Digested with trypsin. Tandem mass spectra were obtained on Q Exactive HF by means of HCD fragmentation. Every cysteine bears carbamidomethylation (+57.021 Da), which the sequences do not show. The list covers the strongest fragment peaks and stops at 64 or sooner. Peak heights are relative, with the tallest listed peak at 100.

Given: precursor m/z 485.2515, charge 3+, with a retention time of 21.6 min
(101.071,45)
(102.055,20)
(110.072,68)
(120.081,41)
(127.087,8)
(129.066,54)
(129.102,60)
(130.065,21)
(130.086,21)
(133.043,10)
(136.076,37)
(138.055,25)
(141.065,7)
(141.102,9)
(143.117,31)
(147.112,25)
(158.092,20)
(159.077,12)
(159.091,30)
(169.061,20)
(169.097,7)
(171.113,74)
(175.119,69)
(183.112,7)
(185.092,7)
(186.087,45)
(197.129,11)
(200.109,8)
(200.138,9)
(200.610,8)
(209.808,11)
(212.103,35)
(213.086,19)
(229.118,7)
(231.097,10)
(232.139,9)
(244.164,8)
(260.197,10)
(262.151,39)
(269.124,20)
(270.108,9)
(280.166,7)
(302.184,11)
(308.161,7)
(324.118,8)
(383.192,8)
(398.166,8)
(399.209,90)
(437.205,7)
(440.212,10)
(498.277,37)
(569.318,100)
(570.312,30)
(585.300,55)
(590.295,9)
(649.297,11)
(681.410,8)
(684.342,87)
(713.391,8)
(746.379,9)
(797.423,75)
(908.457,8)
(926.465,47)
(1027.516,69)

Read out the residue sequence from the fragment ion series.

The neutral mass is 1452.733 Da for the 3+ precursor at m/z 485.2515.

The y-ion series, read from the C-terminus, with a start of 19.018 (water plus a proton):
y1 175.119: +156.101 = R
y2 262.151: +87.032 = S
y3 399.209: +137.058 = H
y4 498.277: +99.068 = V
y5 569.318: +71.041 = A
y6 684.342: +115.024 = D
y7 797.423: +113.081 = L/I
y8 926.465: +129.042 = E
y9 1027.516: +101.051 = T
What remains between the final y ion and the whole peptide (MH+)? 426.22 = an unresolved gap

Together the steps give [426.22 Da]TELDAVHSR, with each open stretch written as its mass. Leu and Ile weigh the same, so both are written L.

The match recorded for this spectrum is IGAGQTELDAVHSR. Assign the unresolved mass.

426.22 Da is IGAGQ, whose residues add up to 426.223.
The peptide's calculated mass is 1452.732 Da.

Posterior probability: 99%
Explained peaks: 175.119 y1, 262.151 y2, 399.209 y3, 200.109 y3 2+, 498.277 y4, 569.318 y5, 684.342 y6, 797.423 y7, 926.465 y8, 1027.516 y9, 171.113 b2, 158.092 y1-NH3, 908.457 y8-H2O, 143.117 a2, 129.066 internal GA, 186.087 internal GQ, 213.086 internal TE-H2O, 229.118 internal LD, 231.097 internal TE, 101.071 immonium Q, 102.055 immonium E, 110.072 immonium H